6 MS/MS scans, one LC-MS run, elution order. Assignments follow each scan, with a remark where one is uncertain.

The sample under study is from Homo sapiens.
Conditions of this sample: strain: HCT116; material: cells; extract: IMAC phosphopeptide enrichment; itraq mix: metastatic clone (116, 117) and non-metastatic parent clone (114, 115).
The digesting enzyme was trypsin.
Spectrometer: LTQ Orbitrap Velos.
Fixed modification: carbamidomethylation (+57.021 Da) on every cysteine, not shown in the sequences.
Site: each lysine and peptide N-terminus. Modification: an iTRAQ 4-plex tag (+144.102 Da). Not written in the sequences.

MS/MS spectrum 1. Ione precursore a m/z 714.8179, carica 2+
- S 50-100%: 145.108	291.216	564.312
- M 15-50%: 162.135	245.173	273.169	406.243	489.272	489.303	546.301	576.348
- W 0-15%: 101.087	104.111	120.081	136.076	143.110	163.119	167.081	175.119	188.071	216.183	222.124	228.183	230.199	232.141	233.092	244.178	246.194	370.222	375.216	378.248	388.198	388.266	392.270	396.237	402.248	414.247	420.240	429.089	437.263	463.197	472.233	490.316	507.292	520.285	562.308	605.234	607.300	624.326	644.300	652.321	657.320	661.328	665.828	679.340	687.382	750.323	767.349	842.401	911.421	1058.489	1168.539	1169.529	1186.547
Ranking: {"QFS[Phospho]YDGTDK": 0.99}
Theoretical neutral mass: 1427.6214 Da
Mass error: -0.1 ppm
Bonds covered: 8 of 8
Protein: Pleckstrin homology-like domain family B member 2 (PHLDB2, Q86SQ0)
Order not fixed by the main ion series: none
Identified fragments:
- imm F, 120.081
- imm Y, 136.076
- whole tag, 145.108
- a1, 245.173
- b1, 273.169
- y1, 291.216
- y2, 406.243
- b2, 420.240
- y3, 507.292
- y4-H2O, 546.301
- y4, 564.312
- b4-H3PO4, 652.321
- y5-H2O, 661.328
- p-H3PO4^2, 665.828
- y5, 679.340
- b5-H3PO4, 767.349
- y6, 842.401
- y7-H3PO4, 911.421
- y8-H3PO4, 1058.489

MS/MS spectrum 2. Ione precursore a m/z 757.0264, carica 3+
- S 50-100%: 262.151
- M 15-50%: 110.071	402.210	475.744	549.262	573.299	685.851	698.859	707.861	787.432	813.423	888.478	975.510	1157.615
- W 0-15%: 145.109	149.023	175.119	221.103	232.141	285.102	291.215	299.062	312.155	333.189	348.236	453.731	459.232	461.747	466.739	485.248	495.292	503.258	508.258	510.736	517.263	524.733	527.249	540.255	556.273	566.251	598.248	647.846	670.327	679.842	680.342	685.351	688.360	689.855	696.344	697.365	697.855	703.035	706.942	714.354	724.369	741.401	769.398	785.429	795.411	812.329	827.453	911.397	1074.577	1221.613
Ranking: {"STS[Phospho]TPNVHM[Oxidation]VSTTLPVDSR": 0.50, "STST[Phospho]PNVHM[Oxidation]VSTTLPVDSR": 0.50}
Protein: RAF proto-oncogene serine/threonine-protein kinase (RAF1, P04049)
Identified fragments, taking the likeliest candidate:
- imm H, 110.071
- whole tag, 145.109
- y1, 175.119
- b1, 232.141
- y2, 262.151
- int. HM[Oxidation], 285.102
- int. PVD, 312.155
- b2, 333.189
- b3-H3PO4, 402.210
- b8-H3PO4^2, 475.744
- b4-H3PO4, 503.258
- b8^2, 524.733
- b9-H3PO4^2, 549.262
- y5-NH3, 556.273
- y5, 573.299
- b9^2, 598.248
- y12^2, 679.842
- y12^2+i, 680.342
- b6-H3PO4, 714.354
- p-H3PO4^3, 724.369
- y7, 787.432
- b6, 812.329
- b7-H3PO4, 813.423
- y8, 888.478
- b7, 911.397
- y9, 975.510
- y10, 1074.577
- y11-CH4SO, 1157.615
- y11, 1221.613

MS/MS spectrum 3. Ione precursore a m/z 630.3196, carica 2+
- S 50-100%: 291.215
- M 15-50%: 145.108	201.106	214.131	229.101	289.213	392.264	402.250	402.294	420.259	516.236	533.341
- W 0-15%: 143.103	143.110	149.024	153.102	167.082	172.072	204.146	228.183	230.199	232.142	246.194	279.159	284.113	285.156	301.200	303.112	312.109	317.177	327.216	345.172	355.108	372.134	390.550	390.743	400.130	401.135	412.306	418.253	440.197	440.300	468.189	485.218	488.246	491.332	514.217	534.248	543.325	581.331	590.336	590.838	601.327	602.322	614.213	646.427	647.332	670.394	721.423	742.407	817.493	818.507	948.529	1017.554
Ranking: {"S[Phospho]MGNLLEK": 0.99}
Theoretical neutral mass: 1258.6236 Da
Mass error: +0.8 ppm
Bonds covered: 6 of 7
Protein: Plakophilin-2 (PKP2, Q99959)
Order not fixed by the main ion series: G3-N4
Identified fragments:
- whole tag, 145.108
- int. GN, 172.072
- a1, 284.113
- int. GNL, 285.156
- y1, 291.215
- int. MGN, 303.112
- b1, 312.109
- b2-H3PO4, 345.172
- y2-H2O, 402.250
- y2, 420.259
- b4-H3PO4, 516.236
- y3, 533.341
- p-H3PO4^2, 581.331
- b4, 614.213
- y4, 646.427
- b6-H3PO4, 742.407
- y6, 817.493
- y7, 948.529

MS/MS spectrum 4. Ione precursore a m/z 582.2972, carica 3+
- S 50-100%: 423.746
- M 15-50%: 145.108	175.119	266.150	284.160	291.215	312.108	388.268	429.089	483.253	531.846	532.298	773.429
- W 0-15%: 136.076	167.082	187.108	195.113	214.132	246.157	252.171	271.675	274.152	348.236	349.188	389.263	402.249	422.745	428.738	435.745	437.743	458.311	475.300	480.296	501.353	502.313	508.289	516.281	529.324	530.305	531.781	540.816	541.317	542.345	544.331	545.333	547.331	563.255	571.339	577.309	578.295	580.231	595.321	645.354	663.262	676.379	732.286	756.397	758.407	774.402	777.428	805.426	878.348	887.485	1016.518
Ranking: {"YSISLS[Phospho]PPEQQK": 0.98}
Theoretical neutral mass: 1743.8688 Da
Mass error: +0.6 ppm
Bonds covered: 7 of 11
Protein: Arf-GAP with coiled-coil, ANK repeat and PH domain-containing protein 2 (ACAP2, Q15057)
Order not fixed by the main ion series: Y1-I3, L5-S6
Identified fragments:
- imm Y, 136.076
- whole tag, 145.108
- y1, 291.215
- y2-NH3, 402.249
- y6^2, 435.745
- a3, 480.296
- b3, 508.289
- y3-H2O, 529.324
- y3-NH3, 530.305
- y3, 547.331
- b4-H2O, 577.309
- b4, 595.321
- y4, 676.379
- y5-NH3, 756.397
- y5, 773.429
- b6-H3PO4, 777.428

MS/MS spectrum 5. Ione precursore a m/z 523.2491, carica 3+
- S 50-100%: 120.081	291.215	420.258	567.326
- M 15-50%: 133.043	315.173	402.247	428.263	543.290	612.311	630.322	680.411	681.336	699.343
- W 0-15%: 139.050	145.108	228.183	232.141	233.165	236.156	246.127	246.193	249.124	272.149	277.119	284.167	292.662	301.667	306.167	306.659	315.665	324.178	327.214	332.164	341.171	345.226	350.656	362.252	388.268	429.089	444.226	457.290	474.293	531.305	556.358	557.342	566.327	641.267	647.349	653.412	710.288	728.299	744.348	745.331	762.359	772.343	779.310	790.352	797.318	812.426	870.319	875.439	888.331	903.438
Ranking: {"SLT[Phospho]DSCLFEK": 0.99}
Theoretical neutral mass: 1566.7244 Da
Mass error: +0.7 ppm
Bonds covered: 8 of 9
Protein: A-kinase anchor protein 11 (AKAP11, Q9UKA4)
Order not fixed by the main ion series: T3-D4
Identified fragments:
- imm F, 120.081
- imm C(cam), 133.043
- whole tag, 145.108
- b1, 232.141
- int. FE-CO, 249.124
- int. FE, 277.119
- y3^2, 284.167
- y1, 291.215
- b2-H2O, 327.214
- b2, 345.226
- y2-H2O, 402.247
- y2, 420.258
- b3-H3PO4, 428.263
- b4-H3PO4, 543.290
- y3, 567.326
- b5-H3PO4, 630.322
- b4, 641.267
- y4, 680.411
- b5-H2O, 710.288
- b5, 728.299
- b6-H3PO4, 790.352
- b6-H2O, 870.319
- b6, 888.331
- b7-H3PO4, 903.438

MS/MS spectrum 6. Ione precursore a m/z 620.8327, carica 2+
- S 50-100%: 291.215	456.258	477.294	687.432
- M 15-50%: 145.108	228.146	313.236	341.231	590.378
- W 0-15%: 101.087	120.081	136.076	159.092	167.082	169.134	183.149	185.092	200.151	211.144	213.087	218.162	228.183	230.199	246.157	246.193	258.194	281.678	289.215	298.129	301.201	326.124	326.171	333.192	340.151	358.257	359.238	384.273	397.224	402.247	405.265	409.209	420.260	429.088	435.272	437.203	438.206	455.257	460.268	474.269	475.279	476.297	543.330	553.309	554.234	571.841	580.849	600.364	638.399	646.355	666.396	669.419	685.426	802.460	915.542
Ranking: {"T[Phospho]LDPLWK": 0.99}
Theoretical neutral mass: 1239.6508 Da
Mass error: +0.0 ppm
Bonds covered: 6 of 6
Protein: Serine/threonine-protein kinase MRCK beta (CDC42BPB, Q9Y5S2)
Order not fixed by the main ion series: none
Identified fragments:
- whole tag, 145.108
- imm W, 159.092
- int. PL-CO, 183.149
- int. DP-CO, 185.092
- int. PL, 211.144
- int. DP, 213.087
- y1, 291.215
- a1, 298.129
- b1, 326.124
- int. LDP, 326.171
- b2-H3PO4, 341.231
- int. PLW, 397.224
- b3-H3PO4, 456.258
- y2-NH3, 460.268
- y2, 477.294
- b4-H3PO4, 553.309
- b3, 554.234
- p-H3PO4^2, 571.841
- y3, 590.378
- b5-H3PO4, 666.396
- y4-H2O, 669.419
- y4, 687.432
- y5, 802.460
- y6, 915.542